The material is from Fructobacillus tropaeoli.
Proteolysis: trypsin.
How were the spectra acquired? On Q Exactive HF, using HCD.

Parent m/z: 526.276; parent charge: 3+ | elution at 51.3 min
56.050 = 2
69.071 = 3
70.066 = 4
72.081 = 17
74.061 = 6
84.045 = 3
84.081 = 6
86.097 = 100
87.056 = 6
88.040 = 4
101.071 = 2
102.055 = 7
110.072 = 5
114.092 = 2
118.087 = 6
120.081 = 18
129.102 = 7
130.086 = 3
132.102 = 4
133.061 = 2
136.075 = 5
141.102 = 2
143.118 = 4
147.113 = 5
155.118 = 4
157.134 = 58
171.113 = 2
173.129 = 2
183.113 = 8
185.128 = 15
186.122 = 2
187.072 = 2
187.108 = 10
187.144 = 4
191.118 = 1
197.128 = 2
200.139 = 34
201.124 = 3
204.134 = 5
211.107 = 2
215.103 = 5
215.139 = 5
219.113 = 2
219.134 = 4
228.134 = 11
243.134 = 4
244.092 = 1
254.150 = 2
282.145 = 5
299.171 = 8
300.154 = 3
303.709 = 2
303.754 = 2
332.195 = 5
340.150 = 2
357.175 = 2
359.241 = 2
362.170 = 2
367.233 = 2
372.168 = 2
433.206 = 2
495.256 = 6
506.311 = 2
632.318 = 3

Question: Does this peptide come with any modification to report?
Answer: None to report.

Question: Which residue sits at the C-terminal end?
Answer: Residue: lysine (K).

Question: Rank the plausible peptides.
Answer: AINIEGLSFHYGAGK (prob. 0.99)

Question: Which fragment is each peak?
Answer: 147.113 y1, 74.061 y1^2, 204.134 y2, 332.195 y4, 495.256 y5, 632.318 y6, 185.128 b2, 299.171 b3, 129.102 y1-H2O, 130.086 y1-NH3, 186.122 y2-H2O, 187.108 y2-NH3, 282.145 b3-NH3, 157.134 a2, 143.118 int GL-CO, 171.113 int GL, 173.129 int LS-CO, 183.113 int LS-H2O, 187.072 int EG, 200.139 int IN-CO, 201.124 int LS, 215.139 int IE-CO, 228.134 int IN, 243.134 int IE, 300.154 int IEG, 357.175 int NIE, 372.168 int SFH, 84.045 E-H2O immonium, 84.081 K-NH3 immonium, 86.097 L/I immonium, 87.056 N immonium, 102.055 E immonium, 110.072 H immonium, 120.081 F immonium, 136.075 Y immonium

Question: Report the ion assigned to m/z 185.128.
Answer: m/z 185.128 is labelled b2, which refers to the first 2 residues (AI), charge 1+.

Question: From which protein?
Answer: Energy-coupling factor transporter ATP-binding protein EcfA2 (FTRO_0050520, A0A3F3HFF8), residues 2 to 16.

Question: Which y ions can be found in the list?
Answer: y1, y2, y4, y5 and y6.

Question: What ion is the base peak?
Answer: m/z 86.097 corresponds to L/I immonium, i.e. the immonium ion of leucine or isoleucine.